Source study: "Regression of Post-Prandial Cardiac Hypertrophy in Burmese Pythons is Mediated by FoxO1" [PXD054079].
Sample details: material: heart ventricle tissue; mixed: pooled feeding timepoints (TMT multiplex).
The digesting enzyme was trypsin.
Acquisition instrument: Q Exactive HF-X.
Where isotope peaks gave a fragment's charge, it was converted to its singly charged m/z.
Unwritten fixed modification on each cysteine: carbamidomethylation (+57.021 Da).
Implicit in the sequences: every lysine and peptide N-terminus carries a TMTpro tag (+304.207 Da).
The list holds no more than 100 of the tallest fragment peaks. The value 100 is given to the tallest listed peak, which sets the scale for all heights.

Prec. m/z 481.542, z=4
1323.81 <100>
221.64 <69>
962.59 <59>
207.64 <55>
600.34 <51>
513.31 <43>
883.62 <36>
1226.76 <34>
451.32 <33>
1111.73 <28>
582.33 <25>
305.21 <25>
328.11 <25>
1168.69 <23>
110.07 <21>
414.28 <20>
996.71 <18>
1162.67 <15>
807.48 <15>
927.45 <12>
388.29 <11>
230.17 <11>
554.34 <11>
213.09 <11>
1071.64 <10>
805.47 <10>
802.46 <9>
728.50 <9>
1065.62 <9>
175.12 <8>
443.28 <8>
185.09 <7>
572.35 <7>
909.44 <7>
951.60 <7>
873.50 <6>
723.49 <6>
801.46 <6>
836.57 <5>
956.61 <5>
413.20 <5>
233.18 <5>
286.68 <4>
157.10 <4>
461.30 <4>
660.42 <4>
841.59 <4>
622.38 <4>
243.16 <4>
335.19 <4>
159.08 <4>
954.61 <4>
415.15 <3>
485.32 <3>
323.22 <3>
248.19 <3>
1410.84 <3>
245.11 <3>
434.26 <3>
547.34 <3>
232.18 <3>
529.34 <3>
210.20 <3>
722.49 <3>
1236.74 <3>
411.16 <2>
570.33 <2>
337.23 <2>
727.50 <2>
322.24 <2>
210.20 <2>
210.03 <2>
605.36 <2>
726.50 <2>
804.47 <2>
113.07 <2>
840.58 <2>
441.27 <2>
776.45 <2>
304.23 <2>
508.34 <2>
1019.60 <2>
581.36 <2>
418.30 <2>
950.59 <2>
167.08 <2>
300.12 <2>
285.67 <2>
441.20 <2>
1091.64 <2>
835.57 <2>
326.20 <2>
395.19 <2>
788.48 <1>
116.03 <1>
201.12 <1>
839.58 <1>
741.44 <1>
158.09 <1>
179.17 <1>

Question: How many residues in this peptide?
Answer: 9 residues in total.

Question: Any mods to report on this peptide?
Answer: No, nothing to report.

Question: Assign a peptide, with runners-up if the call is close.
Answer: HASPDDIKK
How sure: confident, 99%
Lower-ranked matches: nothing close

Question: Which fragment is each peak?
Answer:
mz,ion
451.32,y1 +K
883.62,y2 +K
996.71,y3 +I
1111.73,y4 +D
1226.76,y5 +D
1323.81,y6 +P
1410.84,y7 +S
741.44,y8++ +A
221.64,b1++ +H
513.31,b2 +A
600.34,b3 +S
927.45,b6 +PDD
582.33,b3-H2O
909.44,b6-H2O
414.28,a1
485.32,a2
572.35,a3
157.10,internal SP-CO
159.08,internal AS
167.08,internal SP-H2O
185.09,internal SP
213.09,internal PD
300.12,internal SPD
328.11,internal PDD
415.15,internal SPDD
441.20,internal PDDI
776.45,internal DDIK
873.50,internal PDDIK
110.07,Imm-H
305.21,cleaved tag

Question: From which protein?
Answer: DnaJ homolog subfamily B member 6 isoform X1 (DNAJB6, A0A9F2PLN2), residues 13 to 21.

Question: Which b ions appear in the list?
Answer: b1, b2, b3 and b6.

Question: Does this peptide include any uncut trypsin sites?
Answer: 1 in total, after K8.

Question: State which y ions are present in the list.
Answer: y1, y2, y3, y4, y5, y6, y7 and y8.